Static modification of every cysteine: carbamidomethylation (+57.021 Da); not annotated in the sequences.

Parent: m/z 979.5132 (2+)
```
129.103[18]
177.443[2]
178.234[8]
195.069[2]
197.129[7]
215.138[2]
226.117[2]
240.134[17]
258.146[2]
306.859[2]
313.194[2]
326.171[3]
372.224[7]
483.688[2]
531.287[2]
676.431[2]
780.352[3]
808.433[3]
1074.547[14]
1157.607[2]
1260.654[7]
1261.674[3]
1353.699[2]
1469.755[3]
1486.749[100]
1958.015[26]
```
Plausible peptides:
1. ITEKPESVSNTLQNLER [90%]
Mods: none; Molecular formula: C82H140N24O31; Calculated mass: 1957.0116 Da; Precursor error: +0.1 ppm; Share of listed intensity explained: 75%; Bonds covered: 5 of 16; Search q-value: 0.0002; Protein: Motile sperm domain-containing protein 2-like (LOC113508904, A0A7E5X5J5); Position in protein: 391-407; Organism: Trichoplusia ni; Neutral mass: 1957.012 Da; Residues the ladder does not order: I1-T2, E3-K4, P5-E6, S7-V8, S9-Q13, N14-R17
Fragment matches: 531.287 -> y4; 1074.547 -> y9; 1260.654 -> y11; 1486.749 -> y13; 215.138 -> b2; 197.129 -> b2-H2O; 326.171 -> b3-H2O; 1958.015 -> precursor; 240.134 -> int EK-H2O; 258.146 -> int EK

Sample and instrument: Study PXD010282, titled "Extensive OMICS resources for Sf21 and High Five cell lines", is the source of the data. The study covers Spodoptera frugiperda and Trichoplusia ni. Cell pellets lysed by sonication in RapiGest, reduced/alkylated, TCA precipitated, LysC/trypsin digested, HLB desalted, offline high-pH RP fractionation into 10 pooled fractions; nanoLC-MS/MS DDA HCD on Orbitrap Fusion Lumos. Sample conditions: strain: High Five; material: cells; extract: tryptic peptides, high pH reversed-phase prefractionated; method: MaxQuant Andromeda peak list, HCD FTMS. Digestion: trypsin. Note that fragments of known charge are reported as if singly charged.